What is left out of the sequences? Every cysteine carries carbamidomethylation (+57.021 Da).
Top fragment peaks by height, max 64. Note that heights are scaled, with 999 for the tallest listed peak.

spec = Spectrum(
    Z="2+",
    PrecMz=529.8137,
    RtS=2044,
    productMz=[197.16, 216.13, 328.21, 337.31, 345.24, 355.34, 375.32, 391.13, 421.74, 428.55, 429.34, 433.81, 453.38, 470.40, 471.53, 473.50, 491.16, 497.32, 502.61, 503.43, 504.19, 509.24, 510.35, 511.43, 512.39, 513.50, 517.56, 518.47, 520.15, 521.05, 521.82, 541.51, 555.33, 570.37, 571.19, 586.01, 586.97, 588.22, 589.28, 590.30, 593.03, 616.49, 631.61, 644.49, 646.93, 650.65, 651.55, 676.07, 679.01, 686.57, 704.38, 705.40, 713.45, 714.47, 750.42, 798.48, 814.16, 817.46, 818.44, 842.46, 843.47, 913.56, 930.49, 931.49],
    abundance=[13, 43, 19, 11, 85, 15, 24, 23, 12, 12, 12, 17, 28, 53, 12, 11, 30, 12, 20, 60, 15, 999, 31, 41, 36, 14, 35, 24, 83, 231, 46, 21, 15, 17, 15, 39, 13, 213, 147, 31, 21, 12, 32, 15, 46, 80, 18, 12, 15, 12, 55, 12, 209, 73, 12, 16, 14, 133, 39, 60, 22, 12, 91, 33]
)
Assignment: KIIDSLQNK (confidence 99%)
Matched intensity: 19%; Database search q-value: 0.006
Explained peaks:
ion	m/z
prec-H2O++	521.05
y7	817.46
y8	930.49
y6	704.38
b4	470.40
y7 isotope	818.44
y8 isotope	931.49
b4-NH3	453.38
y6 isotope	705.40
b4 isotope	471.53

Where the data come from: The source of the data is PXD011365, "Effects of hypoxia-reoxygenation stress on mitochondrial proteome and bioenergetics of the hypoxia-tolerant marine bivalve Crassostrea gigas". The sample was prepared from Magallana gigas. Sample conditions: material: gill mitochondria; extract: phosphoprotein-enriched mitochondrial proteins. Proteolysis: trypsin. Fragmentation was carried out by CID. Fragments were measured at unit resolution, so match them within 0.5 m/z.